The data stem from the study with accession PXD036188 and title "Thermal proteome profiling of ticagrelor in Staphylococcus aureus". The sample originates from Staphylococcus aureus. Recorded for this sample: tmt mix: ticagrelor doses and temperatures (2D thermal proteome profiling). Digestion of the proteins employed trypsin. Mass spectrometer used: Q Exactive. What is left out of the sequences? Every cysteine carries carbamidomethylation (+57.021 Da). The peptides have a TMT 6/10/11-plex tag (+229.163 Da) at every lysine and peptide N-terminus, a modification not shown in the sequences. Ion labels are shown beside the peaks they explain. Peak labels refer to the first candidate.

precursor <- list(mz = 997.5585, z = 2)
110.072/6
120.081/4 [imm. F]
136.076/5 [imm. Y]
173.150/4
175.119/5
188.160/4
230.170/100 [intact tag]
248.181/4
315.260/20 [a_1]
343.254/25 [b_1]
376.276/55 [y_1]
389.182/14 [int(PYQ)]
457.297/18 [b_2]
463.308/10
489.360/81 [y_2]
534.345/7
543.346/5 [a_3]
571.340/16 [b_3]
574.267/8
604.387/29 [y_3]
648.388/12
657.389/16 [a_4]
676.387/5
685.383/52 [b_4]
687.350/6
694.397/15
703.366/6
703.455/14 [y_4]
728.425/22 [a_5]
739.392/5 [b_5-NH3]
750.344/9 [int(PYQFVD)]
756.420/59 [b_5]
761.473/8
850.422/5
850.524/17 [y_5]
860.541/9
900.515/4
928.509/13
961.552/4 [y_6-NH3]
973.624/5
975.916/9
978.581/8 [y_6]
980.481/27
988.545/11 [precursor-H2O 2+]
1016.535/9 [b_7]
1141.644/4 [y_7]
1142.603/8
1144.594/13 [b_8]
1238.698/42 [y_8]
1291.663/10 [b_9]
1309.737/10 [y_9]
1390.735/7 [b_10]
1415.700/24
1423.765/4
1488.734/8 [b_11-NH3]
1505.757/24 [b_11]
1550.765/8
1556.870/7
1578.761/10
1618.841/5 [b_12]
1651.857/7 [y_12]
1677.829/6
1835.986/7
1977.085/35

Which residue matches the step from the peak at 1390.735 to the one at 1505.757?
The gap is 115.022, which matches aspartate (D), residue mass 115.027.

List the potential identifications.
INNNAPYQFVDIK (0.99)

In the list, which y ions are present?
y1, y2, y3, y4, y5, y6, y7, y8, y9 and y12.

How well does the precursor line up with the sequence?
With a calculated m/z of 997.5592, the error comes to -0.7 ppm.

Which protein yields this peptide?
UDP-N-acetylglucosamine 1-carboxyvinyltransferase 2 (murA2, P65456), residues 285 to 297.

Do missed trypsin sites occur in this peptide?
None present.